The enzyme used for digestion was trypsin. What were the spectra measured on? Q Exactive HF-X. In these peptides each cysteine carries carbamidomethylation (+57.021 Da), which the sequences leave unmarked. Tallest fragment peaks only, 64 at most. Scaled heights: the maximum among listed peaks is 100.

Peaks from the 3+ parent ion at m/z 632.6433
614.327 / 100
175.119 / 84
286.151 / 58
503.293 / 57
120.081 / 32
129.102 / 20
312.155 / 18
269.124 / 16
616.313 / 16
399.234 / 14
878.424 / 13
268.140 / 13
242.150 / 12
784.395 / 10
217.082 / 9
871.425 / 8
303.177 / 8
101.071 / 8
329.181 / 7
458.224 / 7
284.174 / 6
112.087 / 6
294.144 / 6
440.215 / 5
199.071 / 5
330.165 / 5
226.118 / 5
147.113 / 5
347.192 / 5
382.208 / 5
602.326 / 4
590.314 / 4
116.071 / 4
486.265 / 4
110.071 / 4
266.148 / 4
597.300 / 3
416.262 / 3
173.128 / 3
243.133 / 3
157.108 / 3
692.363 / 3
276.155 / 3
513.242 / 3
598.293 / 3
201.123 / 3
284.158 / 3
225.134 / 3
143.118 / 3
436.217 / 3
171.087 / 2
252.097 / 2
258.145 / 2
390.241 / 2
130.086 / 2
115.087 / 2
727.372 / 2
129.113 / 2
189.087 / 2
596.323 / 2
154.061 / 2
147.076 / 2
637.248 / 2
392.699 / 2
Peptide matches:
* KIFTSDADFSGITNDHK, probable
Elemental formula: C83H126N22O29; Theoretical neutral mass: 1894.9061 Da; Mass error: +1.0 ppm
Peak assignments:
110.071 → immonium H
120.081 → immonium F
129.102 → y1-H2O+
130.086 → y1-NH3+
147.113 → y1+
284.174 → y2+
382.208 → b7++
392.699 → y7++
436.217 → y8++
513.242 → y4+
692.363 → b6+
727.372 → y6+
784.395 → y7+
871.425 → y8+
878.424 → b8+